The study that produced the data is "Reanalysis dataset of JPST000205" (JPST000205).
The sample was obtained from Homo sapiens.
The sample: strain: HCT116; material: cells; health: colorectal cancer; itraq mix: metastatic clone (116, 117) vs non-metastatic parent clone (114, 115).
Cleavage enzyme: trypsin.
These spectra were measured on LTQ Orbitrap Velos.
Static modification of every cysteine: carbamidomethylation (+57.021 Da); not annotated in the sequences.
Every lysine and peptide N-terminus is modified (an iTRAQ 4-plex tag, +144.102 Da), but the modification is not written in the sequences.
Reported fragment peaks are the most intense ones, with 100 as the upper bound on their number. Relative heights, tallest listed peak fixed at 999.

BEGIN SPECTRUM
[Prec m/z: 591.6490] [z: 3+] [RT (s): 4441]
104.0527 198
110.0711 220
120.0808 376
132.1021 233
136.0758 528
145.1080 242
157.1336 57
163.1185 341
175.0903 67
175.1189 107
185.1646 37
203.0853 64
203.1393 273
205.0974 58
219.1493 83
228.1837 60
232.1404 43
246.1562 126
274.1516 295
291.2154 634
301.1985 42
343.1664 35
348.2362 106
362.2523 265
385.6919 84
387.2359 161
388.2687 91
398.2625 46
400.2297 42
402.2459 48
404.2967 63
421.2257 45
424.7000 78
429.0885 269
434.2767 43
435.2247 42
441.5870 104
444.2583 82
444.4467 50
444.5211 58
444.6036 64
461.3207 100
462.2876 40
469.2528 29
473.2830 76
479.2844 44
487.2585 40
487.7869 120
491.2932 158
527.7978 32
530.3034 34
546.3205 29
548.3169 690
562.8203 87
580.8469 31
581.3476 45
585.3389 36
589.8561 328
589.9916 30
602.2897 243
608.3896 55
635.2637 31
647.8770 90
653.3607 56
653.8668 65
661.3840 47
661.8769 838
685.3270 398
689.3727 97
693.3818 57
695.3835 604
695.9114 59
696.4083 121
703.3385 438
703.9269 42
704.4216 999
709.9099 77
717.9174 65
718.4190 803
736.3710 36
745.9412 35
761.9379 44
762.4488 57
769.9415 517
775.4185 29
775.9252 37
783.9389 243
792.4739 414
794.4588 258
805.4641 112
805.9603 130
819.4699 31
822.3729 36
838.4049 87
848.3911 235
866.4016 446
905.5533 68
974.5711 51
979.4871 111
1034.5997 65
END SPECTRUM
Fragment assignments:
- y(1), 291.2154
- y(2), 362.2523
- y(3), 491.2932
- y(4), 548.3169
- y(5), 695.3835
- y(6), 794.4588
- b(1), 232.1404
- b(3), 400.2297
- b(4), 487.2585
- b(5), 602.2897
- b(6), 703.3385
- b(7), 866.4016
- b(8), 979.4871
- y(3)-H2O, 473.2830
- y(4)-H2O, 530.3034
- b(4)-H2O, 469.2528
- b(6)-H2O, 685.3270
- b(7)-H2O, 848.3911
- a(2), 301.1985
- a(7), 838.4049
- PASDTY internal, 635.2637
- imm(F), 120.0808
- imm(Y), 136.0758
- cleaved tag, 145.1080
Peptide call: SPASDTYIVFGEAK
Confidence: 0.99
Mods: only the fixed ones | Explained intensity: 38% | Bond coverage: 12 of 13 | Measured neutral mass: 1771.925 Da